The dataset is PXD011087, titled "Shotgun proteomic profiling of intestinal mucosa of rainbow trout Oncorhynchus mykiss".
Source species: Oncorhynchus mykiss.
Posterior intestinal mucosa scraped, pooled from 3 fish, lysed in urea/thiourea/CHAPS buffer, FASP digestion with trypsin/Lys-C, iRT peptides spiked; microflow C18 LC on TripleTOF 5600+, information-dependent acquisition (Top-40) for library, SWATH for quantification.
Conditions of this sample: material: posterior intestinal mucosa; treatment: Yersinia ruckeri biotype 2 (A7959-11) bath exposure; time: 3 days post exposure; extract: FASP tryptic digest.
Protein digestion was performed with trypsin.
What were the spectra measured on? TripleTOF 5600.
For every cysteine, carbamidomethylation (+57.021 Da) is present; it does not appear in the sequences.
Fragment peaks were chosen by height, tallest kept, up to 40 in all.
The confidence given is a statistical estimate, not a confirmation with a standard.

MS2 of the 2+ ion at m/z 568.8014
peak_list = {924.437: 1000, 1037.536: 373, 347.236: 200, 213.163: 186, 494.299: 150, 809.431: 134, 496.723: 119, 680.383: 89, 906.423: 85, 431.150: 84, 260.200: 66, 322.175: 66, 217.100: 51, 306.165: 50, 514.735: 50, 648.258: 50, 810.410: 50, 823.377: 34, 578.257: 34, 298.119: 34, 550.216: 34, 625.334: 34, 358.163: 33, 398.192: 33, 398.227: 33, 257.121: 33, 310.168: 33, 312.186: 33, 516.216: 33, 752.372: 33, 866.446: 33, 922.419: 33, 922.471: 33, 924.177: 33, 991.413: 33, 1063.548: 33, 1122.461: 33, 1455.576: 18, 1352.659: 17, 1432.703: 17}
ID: VLDEWFSLK [0.99]
Formula: C55H81N11O15; Explained intensity: 66%; Precursor neutral mass: 1135.588 Da
Annotated peaks: 213.163 b2 | 260.200 y2 | 347.236 y3 | 358.163 int. LDE | 494.299 y4 | 680.383 y5 | 809.431 y6 | 906.423 y7-H2O | 924.437 y7 | 1037.536 y8